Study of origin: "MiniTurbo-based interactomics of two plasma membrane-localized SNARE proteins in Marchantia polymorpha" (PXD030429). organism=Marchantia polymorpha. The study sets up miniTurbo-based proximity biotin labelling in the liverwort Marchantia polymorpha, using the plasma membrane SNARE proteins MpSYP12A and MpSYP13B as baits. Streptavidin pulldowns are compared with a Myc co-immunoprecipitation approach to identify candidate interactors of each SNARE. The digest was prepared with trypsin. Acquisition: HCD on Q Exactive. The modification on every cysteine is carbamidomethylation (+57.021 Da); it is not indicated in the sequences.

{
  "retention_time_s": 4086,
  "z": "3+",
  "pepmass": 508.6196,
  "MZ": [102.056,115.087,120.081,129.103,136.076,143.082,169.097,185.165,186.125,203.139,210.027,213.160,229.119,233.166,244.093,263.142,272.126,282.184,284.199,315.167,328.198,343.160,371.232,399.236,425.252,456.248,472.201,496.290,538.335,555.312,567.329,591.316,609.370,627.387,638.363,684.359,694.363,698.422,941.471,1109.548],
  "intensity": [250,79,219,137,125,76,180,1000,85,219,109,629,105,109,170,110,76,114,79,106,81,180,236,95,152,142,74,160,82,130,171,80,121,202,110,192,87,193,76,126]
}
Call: IVAGDVEAAAGKAPAIA
Match confidence: 0.99
Alternatives: n/a
Mods: none
Calculated mass: 1522.8355 Da
Error: +1.0 ppm
Bonds covered: 9 of 16
Termini: one end was not made by the enzyme
Fragment annotation: 102.056 = Imm-E, 115.087 = internal AA-CO, 143.082 = internal AA, 169.097 = internal AP, 185.165 = a2+, 186.125 = internal GK, 203.139 = y2+, 213.160 = b2+, 229.119 = internal VE, 244.093 = internal AGD, 272.126 = internal GDV, 282.184 = internal PAI, 284.199 = b3+, 328.198 = internal AAGK, 343.160 = internal VAGD, 371.232 = y4+, 456.248 = b5+, 555.312 = b6+, 627.387 = y7+, 684.359 = b7+, 698.422 = y8+